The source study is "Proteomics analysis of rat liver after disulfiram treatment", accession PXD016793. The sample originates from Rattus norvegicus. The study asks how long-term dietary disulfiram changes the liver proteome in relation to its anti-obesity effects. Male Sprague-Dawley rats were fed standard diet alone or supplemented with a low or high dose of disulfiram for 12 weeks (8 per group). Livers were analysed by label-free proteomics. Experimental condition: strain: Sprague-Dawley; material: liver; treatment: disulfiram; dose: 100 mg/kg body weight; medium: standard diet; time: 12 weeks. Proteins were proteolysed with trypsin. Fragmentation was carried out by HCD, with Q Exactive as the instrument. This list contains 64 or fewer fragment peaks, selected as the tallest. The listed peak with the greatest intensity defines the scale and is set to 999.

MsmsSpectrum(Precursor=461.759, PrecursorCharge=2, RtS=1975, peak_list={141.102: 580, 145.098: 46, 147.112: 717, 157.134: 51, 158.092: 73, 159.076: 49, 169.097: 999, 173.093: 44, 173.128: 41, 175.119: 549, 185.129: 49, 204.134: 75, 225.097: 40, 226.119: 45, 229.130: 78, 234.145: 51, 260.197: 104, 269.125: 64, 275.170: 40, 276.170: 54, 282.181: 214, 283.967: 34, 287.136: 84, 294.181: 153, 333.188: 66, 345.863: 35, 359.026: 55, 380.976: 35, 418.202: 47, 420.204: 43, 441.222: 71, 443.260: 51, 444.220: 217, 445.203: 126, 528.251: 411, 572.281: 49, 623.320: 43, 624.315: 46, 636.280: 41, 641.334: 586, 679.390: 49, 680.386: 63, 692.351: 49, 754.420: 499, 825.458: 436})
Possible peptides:
- PAILSHER [0.99]
Theoretical neutral mass: 921.5032 Da
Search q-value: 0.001
From protein: Long-chain fatty acid transport protein 5 (Slc27a5, Q9ES38)
Protein positions: 304-311
Stretches of unproven order: H6-E7
Peak annotations: 175.119 is y1, 441.222 is y3, 528.251 is y4, 641.334 is y5, 754.420 is y6, 825.458 is y7, 169.097 is b2, 282.181 is b3, 158.092 is y1-NH3, 287.136 is y2-NH3, 623.320 is y5-H2O, 624.315 is y5-NH3, 141.102 is a2, 157.134 is AI-CO internal, 185.129 is AI internal, 225.097 is SH internal